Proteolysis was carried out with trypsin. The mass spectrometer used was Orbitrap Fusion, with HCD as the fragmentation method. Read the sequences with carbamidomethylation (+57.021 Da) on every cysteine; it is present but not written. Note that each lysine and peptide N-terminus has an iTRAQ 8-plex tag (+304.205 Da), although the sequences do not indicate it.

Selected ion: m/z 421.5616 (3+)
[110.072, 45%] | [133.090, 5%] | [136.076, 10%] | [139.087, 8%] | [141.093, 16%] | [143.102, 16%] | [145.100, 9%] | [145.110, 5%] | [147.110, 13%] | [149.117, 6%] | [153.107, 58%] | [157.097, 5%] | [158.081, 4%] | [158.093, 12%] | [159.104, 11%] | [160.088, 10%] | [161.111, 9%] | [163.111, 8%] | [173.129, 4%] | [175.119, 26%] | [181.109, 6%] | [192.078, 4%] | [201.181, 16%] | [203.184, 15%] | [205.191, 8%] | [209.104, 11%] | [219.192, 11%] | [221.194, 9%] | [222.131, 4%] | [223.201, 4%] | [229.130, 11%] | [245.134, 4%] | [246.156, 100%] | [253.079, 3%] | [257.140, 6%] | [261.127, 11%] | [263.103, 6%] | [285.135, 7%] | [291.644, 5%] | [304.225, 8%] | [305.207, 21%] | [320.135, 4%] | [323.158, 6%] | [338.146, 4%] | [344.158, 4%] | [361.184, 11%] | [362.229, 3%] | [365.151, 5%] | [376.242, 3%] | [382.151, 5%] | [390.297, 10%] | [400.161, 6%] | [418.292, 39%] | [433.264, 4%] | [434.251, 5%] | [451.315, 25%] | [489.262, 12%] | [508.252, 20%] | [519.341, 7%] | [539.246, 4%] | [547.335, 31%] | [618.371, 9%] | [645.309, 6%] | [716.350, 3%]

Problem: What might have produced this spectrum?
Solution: IEAHFDAR (99%)

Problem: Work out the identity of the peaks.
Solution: y1+ (175.119), y2+ (246.156), y3+ (361.184), y4+ (508.252), y5+ (645.309), y5++ (323.158), y6+ (716.350), b1+ (418.292), b2+ (547.335), b3+ (618.371), y1-NH3+ (158.093), y2-NH3+ (229.130), y3-NH3+ (344.158), a1+ (390.297), a2+ (519.341), AH-CO internal (181.109), AH internal (209.104), HF-CO internal (257.140), FD internal (263.103), HF internal (285.135), EAH-H2O internal (320.135), EAH internal (338.146), HFD internal (400.161), Imm-H (110.072)

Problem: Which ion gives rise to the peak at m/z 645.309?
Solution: The peak at m/z 645.309 comes from y5+, that is, the last 5 residues (HFDAR), charge 1+.

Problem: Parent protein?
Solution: Titin (A0A8D0P1X1), residues 225 to 232 (not unique: other genes encoding it, 33).